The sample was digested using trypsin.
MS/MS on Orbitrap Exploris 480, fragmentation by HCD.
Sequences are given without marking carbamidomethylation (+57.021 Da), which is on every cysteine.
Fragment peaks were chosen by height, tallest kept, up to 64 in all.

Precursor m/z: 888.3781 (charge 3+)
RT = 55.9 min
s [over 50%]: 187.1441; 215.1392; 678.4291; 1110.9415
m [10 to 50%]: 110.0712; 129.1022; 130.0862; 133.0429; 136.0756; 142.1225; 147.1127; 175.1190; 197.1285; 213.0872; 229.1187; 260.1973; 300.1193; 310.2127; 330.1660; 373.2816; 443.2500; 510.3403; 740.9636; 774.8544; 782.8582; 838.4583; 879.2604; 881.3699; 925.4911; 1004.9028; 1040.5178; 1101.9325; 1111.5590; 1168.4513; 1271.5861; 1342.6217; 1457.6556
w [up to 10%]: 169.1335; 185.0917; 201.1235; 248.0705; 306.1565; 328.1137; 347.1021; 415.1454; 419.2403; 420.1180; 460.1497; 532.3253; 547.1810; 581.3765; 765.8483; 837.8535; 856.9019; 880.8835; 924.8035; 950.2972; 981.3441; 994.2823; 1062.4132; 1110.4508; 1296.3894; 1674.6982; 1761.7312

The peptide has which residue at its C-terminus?
K = lysine.

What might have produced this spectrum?
ITIDPDSCSGCDACADSCPAHLLK (secure, 99%)

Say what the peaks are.
- 147.11: y1
- 260.20: y2
- 373.28: y3
- 187.14: y3(2+)
- 510.34: y4
- 581.38: y5
- 678.43: y6
- 838.46: y7
- 925.49: y8
- 1040.52: y9
- 1111.56: y10
- 1271.59: y11
- 1342.62: y12
- 1457.66: y13
- 1674.70: y15
- 837.85: y15(2+)
- 1761.73: y16
- 881.37: y16(2+)
- 1004.90: y18(2+)
- 1062.41: y19(2+)
- 1110.94: y20(2+)
- 1168.45: y21(2+)
- 215.14: b2
- 443.25: b4
- 129.10: y1-H2O
- 130.09: y1-NH3
- 1101.93: y20-H2O(2+)
- 197.13: b2-H2O
- 310.21: b3-H2O
- 185.09: DP-CO internal
- 201.12: ID-CO internal
- 213.09: DP internal
- 229.12: ID internal
- 248.07: SC internal
- 300.12: PDS internal
- 306.16: PAH internal
- 328.11: DPD internal
- 330.17: TID internal
- 347.10: CDA internal
- 415.15: DPDS internal
- 419.24: PAHL internal
- 420.12: SGCD internal
- 460.15: PDSC internal
- 532.33: PAHLL internal
- 547.18: PDSCS internal
- 110.07: immonium H
- 133.04: immonium C(cam)

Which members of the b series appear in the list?
b2 and b4.